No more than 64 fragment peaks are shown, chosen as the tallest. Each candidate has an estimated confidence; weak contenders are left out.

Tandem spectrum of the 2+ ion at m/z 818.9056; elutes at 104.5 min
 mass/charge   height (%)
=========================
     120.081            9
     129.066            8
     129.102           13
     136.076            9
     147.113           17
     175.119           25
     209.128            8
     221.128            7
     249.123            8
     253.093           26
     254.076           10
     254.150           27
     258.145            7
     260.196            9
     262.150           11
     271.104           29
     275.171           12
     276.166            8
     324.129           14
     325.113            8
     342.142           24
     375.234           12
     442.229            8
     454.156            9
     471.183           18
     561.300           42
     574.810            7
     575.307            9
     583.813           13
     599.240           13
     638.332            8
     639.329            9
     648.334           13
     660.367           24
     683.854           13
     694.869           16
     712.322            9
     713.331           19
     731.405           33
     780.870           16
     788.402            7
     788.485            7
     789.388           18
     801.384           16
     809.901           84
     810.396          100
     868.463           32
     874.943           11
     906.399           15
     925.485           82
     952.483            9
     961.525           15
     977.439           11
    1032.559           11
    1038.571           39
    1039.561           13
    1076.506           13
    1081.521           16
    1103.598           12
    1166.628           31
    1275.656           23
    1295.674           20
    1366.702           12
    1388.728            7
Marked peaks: 175.12 y1 +R, 262.15 y2 +S, 375.23 y3 +I, 561.30 y5 +GE, 660.37 y6 +V, 731.41 y7 +A, 868.46 y8 +H, 925.49 y9 +G, 1038.57 y10 +L, 1166.63 y11 +Q, 583.81 y11 2+, 1295.67 y12 +E, 648.33 y12 2+, 1366.70 y13 +A, 683.85 y13 2+, 271.10 b2 +[Acetyl]-NN, 342.14 b3 +A, 471.18 b4 +E, 599.24 b5 +Q, 712.32 b6 +L, 906.40 b8 +GH, 977.44 b9 +A, 1076.51 b10 +V, 574.81 y11-H2O 2+, 575.31 y11-NH3 2+, 639.33 y12-H2O 2+, 253.09 b2-H2O, 254.08 b2-NH3, 324.13 b3-H2O, 325.11 b3-NH3, 454.16 b4-NH3, 129.07 a1, 809.90 p-H2O 2+, 810.40 p-NH3 2+, 442.23 int(AEQL)
Peptide: [Acetyl]-NNAEQLGHAVGEISR
Certainty: more likely than not, 65%
Neutral mass: 1635.797 Da

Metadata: Sample source (organism): Drosophila melanogaster. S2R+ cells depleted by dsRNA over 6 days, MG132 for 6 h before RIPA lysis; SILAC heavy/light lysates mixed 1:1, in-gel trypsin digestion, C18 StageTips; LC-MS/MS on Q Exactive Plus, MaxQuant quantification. Conditions of this sample: strain: S2R+; material: cells; genotype: control knockdown (lacZ dsRNA). Digestion: trypsin. The measurements used Q Exactive Plus as the mass spectrometer and HCD for fragmentation.